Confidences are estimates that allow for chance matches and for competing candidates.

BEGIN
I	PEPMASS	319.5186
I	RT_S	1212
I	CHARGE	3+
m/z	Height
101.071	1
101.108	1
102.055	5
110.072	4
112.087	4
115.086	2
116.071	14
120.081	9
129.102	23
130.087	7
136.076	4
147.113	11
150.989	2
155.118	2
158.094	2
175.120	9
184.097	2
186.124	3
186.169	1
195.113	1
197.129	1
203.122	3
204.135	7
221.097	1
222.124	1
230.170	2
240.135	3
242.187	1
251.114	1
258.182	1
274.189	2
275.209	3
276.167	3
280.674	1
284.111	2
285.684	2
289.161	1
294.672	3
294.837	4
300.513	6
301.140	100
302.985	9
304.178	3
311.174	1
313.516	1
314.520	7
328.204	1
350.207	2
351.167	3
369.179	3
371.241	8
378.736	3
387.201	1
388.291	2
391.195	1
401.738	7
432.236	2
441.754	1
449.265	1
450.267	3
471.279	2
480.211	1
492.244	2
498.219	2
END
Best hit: [Gln->pyro-Glu]-QKEEALKK, 90%
Formula: C42H73N11O14 | Share of listed intensity explained: 23% | Cleavages seen: 6 of 7 | Precursor neutral mass: 955.534 Da | Order not fixed by the main ion series: Q1-K2
Fragment matches: Imm-Q (101.071), Imm-K (101.108), Imm-E (102.055), y1-H2O (129.102), y1-NH3 (130.087), y1 (147.113), b2-H2O (222.124), y4^2 (230.170), b2 (240.135), y2-NH3 (258.182), y2 (275.209), y5-H2O^2 (285.684), precursor-H2O^3 (313.516), y6-H2O^2 (350.207), b3-H2O (351.167), b3 (369.179), y3 (388.291), b4-H2O (480.211), b4 (498.219)

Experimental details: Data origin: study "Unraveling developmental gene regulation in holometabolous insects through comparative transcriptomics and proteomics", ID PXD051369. The sample material stems from Bombyx mori. The sample: material: whole animal; time: pupa, day 3 post-pupation; stage: pupa. Peptides were produced with trypsin as the protease. The measurements used Orbitrap Exploris 480 as the mass spectrometer and HCD for fragmentation.